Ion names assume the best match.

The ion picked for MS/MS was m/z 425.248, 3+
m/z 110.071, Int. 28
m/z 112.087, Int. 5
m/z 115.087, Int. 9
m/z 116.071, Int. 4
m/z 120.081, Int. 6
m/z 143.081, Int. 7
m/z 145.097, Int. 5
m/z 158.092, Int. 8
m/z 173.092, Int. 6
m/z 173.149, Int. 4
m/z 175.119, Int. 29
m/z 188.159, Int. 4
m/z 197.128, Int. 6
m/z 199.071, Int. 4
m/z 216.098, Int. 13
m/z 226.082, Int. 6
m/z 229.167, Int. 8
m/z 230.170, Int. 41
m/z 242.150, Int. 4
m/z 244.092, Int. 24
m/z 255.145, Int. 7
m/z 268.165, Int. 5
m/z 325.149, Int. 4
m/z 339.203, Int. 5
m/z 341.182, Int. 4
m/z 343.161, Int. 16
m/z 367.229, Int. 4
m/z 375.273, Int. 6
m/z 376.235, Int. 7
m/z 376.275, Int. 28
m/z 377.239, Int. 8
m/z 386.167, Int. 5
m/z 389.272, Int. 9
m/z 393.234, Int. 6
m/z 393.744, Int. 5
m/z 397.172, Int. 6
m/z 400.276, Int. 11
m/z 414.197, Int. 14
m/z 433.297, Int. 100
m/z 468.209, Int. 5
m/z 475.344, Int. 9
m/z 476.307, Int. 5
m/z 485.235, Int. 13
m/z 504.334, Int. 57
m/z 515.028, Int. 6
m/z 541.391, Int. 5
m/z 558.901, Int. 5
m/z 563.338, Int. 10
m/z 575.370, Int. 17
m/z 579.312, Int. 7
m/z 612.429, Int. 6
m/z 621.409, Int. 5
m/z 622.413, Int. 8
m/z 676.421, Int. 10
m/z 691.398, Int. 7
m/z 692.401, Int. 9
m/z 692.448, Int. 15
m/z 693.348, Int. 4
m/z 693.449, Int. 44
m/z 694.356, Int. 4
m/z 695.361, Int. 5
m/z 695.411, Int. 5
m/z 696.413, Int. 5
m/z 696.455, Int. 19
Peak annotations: internal-AA-CO = 115.087, internal-AA = 143.081, internal-TA-CO = 145.097, internal-TA = 173.092, a2 = 216.098, b2-H2O = 226.082, cleaved tag = 230.170, internal-VAA = 242.150, b2 = 244.092, b3-H2O = 325.149, b3 = 343.161, y1 = 376.275, b4-NH3 = 397.172, b4 = 414.197, y2 = 433.297, b5-NH3 = 468.209, b5 = 485.235, y3 = 504.334, y4 = 575.370, y5 = 676.421
Rank 1: NEVAALTAAGK(tmt)
Match confidence: firm, 99%
Bond coverage: 9 of 10
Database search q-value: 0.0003
Species: Mus musculus
Precursor neutral mass: 1272.722 Da

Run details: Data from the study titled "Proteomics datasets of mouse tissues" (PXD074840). The sample originates from Mus musculus. Sample details: strain: C57BL/6N; sex: male and female mixed in TMT set. Peptides were produced with trypsin as the protease. Instrument = Orbitrap Exploris 240; fragmentation = HCD.